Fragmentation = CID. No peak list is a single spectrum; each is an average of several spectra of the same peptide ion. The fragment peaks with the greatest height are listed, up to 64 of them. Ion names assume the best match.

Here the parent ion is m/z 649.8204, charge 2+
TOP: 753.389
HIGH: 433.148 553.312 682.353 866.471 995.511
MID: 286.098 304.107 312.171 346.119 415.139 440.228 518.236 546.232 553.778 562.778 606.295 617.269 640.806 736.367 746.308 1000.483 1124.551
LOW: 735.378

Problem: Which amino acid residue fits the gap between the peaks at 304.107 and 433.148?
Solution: For a gap of 129.041, the match is glutamate (E), with residue mass 129.043.

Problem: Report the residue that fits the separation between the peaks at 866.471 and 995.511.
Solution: Gap of 129.040 observed, consistent with residue mass 129.043 for glutamate (E).

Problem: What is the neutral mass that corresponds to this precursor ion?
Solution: A neutral mass of 1297.626 Da follows from (m/z − 1.00728) × 2.

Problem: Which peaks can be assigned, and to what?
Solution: y2 312.17, y3 440.23, y4 553.31, y5 682.35, y6 753.39, y7 866.47, y8 995.51, y9 1124.55, y9(2+) 562.78, y10(2+) 606.30, b3 304.11, b4 433.15, b5 546.23, b6 617.27, b7 746.31, y6-18 735.38, y6-17 736.37, y9-18(2+) 553.78, b3-18 286.10, b4-18 415.14, a5 518.24, p-18(2+) 640.81, int SEE 346.12

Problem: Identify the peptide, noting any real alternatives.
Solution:
* SSEEIAEIQHR 99%

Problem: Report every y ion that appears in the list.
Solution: y2, y3, y4, y5, y6, y7, y8, y9 and y10.

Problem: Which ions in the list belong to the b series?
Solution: b3, b4, b5, b6 and b7.

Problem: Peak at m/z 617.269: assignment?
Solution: The peak at m/z 617.269 belongs to b6, i.e. the first 6 residues (SSEEIA), charge 1+.